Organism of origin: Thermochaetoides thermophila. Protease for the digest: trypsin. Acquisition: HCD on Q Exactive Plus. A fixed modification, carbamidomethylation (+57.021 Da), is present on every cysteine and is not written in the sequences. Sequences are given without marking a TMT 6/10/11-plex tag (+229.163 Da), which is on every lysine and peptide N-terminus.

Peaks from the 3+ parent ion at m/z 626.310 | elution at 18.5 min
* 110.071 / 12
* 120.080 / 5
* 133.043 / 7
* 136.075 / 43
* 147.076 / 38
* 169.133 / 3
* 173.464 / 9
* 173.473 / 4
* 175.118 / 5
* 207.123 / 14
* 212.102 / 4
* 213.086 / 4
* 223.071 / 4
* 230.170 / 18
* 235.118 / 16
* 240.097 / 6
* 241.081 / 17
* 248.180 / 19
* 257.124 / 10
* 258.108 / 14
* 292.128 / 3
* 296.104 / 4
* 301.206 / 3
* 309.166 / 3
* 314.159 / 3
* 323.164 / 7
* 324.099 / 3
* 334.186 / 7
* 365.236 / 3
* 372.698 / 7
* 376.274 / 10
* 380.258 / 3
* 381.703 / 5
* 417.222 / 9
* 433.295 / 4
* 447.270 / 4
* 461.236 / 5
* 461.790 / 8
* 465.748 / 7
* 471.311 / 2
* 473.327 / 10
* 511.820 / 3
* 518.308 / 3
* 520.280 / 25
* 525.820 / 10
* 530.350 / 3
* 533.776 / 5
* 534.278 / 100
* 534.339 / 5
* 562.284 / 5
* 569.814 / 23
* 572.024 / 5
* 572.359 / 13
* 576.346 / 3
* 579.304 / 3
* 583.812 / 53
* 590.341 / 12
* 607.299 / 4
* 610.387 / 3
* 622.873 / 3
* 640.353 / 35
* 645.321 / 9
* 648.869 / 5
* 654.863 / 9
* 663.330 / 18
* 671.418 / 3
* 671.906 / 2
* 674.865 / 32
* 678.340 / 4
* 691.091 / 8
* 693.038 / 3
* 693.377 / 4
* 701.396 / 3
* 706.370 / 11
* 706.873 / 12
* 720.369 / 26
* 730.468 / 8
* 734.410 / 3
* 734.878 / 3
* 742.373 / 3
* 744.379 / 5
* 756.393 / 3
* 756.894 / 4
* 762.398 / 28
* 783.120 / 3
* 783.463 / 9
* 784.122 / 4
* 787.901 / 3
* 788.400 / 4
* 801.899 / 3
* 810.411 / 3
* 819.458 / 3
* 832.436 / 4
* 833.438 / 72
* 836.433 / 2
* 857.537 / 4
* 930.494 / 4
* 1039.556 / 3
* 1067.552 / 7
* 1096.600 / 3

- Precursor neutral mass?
  The calculation (m/z − 1.00728) × 3 returns 1875.908 Da.

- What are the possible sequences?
  ACTTVAPHVLCYQQ
Conf.: 0.99

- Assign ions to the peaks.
  - H immonium, 110.071
- C(cam) immonium, 133.043
- Y immonium, 136.075
- y1, 147.076
- int PH-CO, 207.123
- intact tag, 230.170
- int PH, 235.118
- y2-H2O, 257.124
- y2-NH3, 258.108
- int YQ, 292.128
- int CY-CO, 296.104
- b1, 301.206
- int CY, 324.099
- int PHV, 334.186
- int PHVL, 447.270
- b2, 461.236
- b8++, 534.278
- b3, 562.284
- b9++, 583.812
- int PHVLC, 607.299
- b10++, 640.353
- b4-H2O, 645.321
- b4, 663.330
- b11++, 720.369
- b5, 762.398
- b12++, 801.899
- b6, 833.438
- b7, 930.494
- a8, 1039.556
- b8, 1067.552

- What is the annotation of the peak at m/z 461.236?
  Identity of m/z 461.236: b2 - the first 2 residues (AC), charge 1+.